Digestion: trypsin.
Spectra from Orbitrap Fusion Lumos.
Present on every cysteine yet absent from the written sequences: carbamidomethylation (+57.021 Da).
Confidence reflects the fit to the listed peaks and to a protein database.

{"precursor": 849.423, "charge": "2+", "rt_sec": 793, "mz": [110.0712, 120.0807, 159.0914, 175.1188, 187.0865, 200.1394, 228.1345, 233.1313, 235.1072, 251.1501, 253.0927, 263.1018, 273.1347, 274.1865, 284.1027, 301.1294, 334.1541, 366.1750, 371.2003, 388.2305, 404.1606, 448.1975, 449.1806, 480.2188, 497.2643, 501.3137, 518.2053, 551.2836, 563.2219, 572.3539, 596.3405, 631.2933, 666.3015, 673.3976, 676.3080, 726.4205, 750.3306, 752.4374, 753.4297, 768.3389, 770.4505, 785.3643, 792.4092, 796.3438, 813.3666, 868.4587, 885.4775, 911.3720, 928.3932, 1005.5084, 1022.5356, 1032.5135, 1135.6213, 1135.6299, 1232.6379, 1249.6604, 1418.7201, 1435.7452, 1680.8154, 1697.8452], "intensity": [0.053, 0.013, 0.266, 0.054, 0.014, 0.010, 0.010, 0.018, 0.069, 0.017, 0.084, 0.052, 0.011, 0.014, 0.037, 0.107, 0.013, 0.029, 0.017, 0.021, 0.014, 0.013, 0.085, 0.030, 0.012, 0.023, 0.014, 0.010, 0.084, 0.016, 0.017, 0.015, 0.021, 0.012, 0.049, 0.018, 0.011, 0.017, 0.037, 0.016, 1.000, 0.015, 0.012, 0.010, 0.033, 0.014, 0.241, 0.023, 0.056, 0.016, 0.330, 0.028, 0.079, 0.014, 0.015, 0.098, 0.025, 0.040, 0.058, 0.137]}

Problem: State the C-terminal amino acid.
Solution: R = arginine.

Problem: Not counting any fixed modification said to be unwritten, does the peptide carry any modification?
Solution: No, none to report.

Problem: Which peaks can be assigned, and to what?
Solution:
175.1188	y1+
274.1865	y2+
388.2305	y3+
501.3137	y4+
572.3539	y5+
673.3976	y6+
770.4505	y7+
885.4775	y8+
1022.5356	y9+
1135.6213	y10+
1249.6604	y11+
1435.7452	y12+
263.1018	b2+
449.1806	b3+
563.2219	b4+
676.3080	b5+
813.3666	b6+
928.3932	b7+
371.2003	y3-NH3+
752.4374	y7-H2O+
753.4297	y7-NH3+
868.4587	y8-NH3+
1005.5084	y9-NH3+
1232.6379	y11-NH3+
1418.7201	y12-NH3+
796.3438	b6-NH3+
911.3720	b7-NH3+
235.1072	a2+
1697.8452	prec+
200.1394	internal NL-CO
228.1345	internal NL
251.1501	internal LH
253.0927	internal HD
273.1347	internal WN-CO
301.1294	internal WN
334.1541	internal FW
366.1750	internal LHD
448.1975	internal FWN
480.2188	internal NLHD
596.3405	internal PTALNV
110.0712	Imm-H
120.0807	Imm-F
159.0914	Imm-W

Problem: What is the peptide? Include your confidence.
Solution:
1. DFWNLHDPTALNVR	0.99

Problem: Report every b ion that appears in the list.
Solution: b2, b3, b4, b5, b6 and b7.

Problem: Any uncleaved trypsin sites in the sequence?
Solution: Zero missed sites.

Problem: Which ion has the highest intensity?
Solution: m/z: 770.4505 | Ion: y7+ | Description: the last 7 residues (PTALNVR), charge 1+

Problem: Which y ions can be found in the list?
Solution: y1, y2, y3, y4, y5, y6, y7, y8, y9, y10, y11 and y12.